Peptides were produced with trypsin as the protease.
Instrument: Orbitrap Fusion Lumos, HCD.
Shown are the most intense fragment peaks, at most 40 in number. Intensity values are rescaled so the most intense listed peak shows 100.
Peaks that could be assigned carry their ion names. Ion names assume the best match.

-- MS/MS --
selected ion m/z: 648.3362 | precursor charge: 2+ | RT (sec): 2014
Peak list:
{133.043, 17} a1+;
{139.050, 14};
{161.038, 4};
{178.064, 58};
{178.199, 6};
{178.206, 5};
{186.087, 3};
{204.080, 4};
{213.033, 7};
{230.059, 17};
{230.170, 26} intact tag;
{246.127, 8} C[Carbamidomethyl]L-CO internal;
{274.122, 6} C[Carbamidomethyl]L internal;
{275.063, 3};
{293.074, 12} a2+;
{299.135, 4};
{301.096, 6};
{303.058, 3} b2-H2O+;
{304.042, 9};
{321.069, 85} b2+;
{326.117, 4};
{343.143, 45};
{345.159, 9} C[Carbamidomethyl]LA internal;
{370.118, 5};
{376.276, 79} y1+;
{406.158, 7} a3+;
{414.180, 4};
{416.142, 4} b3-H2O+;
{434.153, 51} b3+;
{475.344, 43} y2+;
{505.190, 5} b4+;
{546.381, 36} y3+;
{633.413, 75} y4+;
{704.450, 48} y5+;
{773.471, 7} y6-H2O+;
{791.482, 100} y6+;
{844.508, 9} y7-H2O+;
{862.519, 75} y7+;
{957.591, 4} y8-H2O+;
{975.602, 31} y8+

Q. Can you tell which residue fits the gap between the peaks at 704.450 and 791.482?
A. gap=87.032; residue=serine (S); residue mass=87.032

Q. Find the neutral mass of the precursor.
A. 1294.658 Da. Working: subtract the proton mass 1.00728 from the m/z, then multiply by 2.

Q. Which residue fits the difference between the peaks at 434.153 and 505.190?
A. The difference is 71.037, which corresponds to alanine (A), residue mass 71.037.

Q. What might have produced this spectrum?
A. C[Carbamidomethyl]C[Carbamidomethyl]LASASAVK[TMT6plex]
Estimated probability: 99%
Other contenders: n/a

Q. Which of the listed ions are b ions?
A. b2, b3 and b4.